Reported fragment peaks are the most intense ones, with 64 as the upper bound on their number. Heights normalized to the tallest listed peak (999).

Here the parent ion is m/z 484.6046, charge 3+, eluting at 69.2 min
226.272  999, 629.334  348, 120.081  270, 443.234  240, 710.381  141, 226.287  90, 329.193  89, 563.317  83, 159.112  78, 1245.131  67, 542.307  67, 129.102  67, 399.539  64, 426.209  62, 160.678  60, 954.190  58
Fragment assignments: y3 329.19, y4 443.23, y5 542.31, y6 629.33, b5 563.32, b6 710.38, y4-NH3 426.21, F immonium 120.08
Plausible peptides: {"KTYIGFLSVNGPR": "confident, 99%"}
Mods: none
Share of listed intensity explained: 47%
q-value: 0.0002
Organism: Chlamydomonas reinhardtii
Measured neutral mass: 1450.792 Da

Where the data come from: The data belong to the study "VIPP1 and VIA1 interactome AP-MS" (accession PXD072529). The study's record names Synechocystis sp. PCC 6803 and Chlamydomonas reinhardtii. Conditions of this sample: extract: co-immunoprecipitation eluate, in-gel trypsin digest. For digestion, trypsin was used. Fragmentation method: HCD.